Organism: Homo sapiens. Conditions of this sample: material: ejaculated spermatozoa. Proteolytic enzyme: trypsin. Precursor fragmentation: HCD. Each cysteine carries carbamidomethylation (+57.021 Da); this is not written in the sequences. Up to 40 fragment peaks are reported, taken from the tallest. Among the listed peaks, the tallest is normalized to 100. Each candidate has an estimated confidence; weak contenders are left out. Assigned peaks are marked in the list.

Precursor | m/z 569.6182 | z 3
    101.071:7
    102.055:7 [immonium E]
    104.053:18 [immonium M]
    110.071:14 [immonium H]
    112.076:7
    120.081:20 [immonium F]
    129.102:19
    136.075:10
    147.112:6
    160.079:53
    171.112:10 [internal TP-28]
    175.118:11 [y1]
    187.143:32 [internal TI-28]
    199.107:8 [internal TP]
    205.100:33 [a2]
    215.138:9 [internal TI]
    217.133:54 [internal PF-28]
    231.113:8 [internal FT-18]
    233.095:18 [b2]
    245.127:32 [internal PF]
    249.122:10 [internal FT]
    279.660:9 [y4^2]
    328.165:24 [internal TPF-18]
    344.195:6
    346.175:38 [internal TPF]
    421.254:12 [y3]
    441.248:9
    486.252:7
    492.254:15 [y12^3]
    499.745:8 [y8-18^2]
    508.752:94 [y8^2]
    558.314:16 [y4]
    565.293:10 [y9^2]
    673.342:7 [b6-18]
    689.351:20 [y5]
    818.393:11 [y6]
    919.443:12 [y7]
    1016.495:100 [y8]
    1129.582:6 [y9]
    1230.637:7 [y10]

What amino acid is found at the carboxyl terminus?
It is arginine (R).

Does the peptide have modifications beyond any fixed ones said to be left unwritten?
Modifications to report: none.

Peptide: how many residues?
Residue count: 14.

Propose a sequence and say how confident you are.
1. MTPFTIPTEMHFVR 99%